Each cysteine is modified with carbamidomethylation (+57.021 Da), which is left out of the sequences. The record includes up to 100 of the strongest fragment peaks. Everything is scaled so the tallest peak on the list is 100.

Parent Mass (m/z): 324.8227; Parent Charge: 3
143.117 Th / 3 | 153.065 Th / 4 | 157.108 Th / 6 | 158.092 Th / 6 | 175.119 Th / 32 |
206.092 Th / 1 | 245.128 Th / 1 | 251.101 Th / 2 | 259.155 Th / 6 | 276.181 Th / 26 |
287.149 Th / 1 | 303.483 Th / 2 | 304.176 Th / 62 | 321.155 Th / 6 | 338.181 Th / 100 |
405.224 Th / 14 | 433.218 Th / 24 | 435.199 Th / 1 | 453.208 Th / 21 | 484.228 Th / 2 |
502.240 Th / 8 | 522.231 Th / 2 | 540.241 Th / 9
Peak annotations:
ion	m/z
y1-H2O	157.11
y1-NH3	158.09
y1	175.12
a2	276.18
b2-NH3	287.15
b2	304.18
y2-NH3	321.16
y2	338.18
a3	405.22
b3	433.22
y3-H2O	435.20
y3	453.21
b4-H2O	502.24
y4-H2O	522.23
y4	540.24
Proposed peptide: RFESDYR - 99%
Elemental formula: C42H61N13O14
Error: +0.2 ppm
Intensity explained: 94%
Cleavages seen: 5 of 6

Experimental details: Ancient dental calculus from individuals of the western Eurasian steppe, from the Eneolithic to the Late Bronze Age, was analysed by shotgun palaeoproteomics. The aim was to detect dietary milk proteins and their animal source, and to test whether dairying began at the start of the Early Bronze Age. Each run is one individual's calculus extract. Sample details: organism: Homo sapiens; material: dental calculus (ancient). Enzyme: trypsin. Instrument: Q Exactive HF.